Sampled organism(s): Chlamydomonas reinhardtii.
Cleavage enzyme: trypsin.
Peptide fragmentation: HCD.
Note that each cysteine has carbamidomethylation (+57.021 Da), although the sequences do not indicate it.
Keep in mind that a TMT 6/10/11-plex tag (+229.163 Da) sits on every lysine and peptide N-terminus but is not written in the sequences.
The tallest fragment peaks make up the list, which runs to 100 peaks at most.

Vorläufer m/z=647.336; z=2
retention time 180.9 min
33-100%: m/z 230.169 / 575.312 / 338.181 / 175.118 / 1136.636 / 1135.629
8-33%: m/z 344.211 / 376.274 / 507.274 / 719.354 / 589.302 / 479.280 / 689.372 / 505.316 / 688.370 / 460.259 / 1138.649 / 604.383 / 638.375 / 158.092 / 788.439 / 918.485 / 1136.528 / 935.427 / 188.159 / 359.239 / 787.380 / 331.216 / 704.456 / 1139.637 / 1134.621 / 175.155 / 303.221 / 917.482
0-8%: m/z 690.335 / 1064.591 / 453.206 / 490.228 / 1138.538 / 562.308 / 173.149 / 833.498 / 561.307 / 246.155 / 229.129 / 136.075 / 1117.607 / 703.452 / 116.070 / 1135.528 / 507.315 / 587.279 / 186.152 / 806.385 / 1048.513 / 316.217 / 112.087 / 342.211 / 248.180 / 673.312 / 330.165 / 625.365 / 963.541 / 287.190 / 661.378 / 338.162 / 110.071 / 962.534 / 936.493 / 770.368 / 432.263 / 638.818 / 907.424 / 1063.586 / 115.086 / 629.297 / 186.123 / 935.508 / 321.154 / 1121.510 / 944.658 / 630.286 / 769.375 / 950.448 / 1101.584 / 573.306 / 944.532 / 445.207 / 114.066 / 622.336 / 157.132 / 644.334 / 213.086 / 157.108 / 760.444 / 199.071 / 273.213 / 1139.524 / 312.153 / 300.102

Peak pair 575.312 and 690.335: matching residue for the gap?
The two peaks differ by 115.023; this matches aspartate (D), residue mass 115.027.

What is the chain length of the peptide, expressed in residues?
Length: 9 residues.

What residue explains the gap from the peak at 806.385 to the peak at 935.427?
It works out to 129.042, which fits glutamate (E) (residue mass 129.043).

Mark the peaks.
y1 175.118
y2 246.155
y3 359.239
y5 575.312
y6 690.335
y8 950.448
b1 344.211
b2 507.274
b4 719.354
b5 806.385
b6 935.427
b7 1048.513
y1-H2O 157.108
y1-NH3 158.092
y2-NH3 229.129
y3-NH3 342.211
y6-NH3 673.312
y7-H2O 769.375
y7-NH3 770.368
a1 316.217
a2 479.280
parent-NH3++ 638.818
int. SEL-H2O 312.153
int. SEL 330.165
Imm-R-NH3 112.087
Imm-Y 136.075
whole tag 230.169

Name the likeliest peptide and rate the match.
NYPDSELAR [0.99]
Probable second peptide in the scan: TEEVVEK (2+), giving y1 376.274, b2 460.259, y2 505.316, b3 589.302, y3 604.383, b4 688.370, y4 703.452